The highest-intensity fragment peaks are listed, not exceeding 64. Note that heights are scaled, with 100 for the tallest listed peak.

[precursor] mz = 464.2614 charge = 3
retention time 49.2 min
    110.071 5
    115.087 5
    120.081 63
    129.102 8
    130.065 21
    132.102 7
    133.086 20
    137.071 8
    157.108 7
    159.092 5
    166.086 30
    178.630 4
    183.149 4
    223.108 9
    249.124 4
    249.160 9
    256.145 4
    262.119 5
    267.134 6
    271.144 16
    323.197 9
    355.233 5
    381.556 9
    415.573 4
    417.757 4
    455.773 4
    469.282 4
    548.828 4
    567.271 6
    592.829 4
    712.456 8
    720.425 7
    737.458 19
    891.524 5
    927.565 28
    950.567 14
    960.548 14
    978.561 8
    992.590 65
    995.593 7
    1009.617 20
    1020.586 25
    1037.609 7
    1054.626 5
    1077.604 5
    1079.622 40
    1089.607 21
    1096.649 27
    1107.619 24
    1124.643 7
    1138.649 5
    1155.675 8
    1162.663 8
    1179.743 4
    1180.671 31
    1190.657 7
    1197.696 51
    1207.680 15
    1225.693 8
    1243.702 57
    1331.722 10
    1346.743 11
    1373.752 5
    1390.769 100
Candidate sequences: {"RRATIRPWSTF": 0.90}
Mods: none
Calculated mass: 1389.7630 Da
Mass error: -0.4 ppm
Explained intensity: 44%
Cleavages seen: 4 of 10
Protein match: Prenylated Rab acceptor protein 1 (RABAC1, Q9UI14)
Protein positions: 38-48
Neutral mass: 1389.762 Da
Annotated peaks: {"120.08": "F immonium", "157.11": "b2^2", "159.09": "W immonium", "166.09": "y1", "249.12": "y2-H2O", "267.13": "y2", "417.76": "b7-NH3^2", "737.46": "b6-NH3", "1009.62": "a8", "1020.59": "b8-NH3", "1037.61": "b8", "1096.65": "a9", "1107.62": "b9-NH3", "1124.64": "b9", "1197.70": "a10", "1207.68": "b10-H2O", "1225.69": "b10", "1390.77": "parent"}

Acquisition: Sample origin: Homo sapiens. The sample: material: lung tumor tissue; clinical group: non-small cell lung carcinoma; extract: MHC class I immunoprecipitation (W6/32), eluted peptides. A protease was not used on the sample before the peptides were measured. Measured on orbitrap.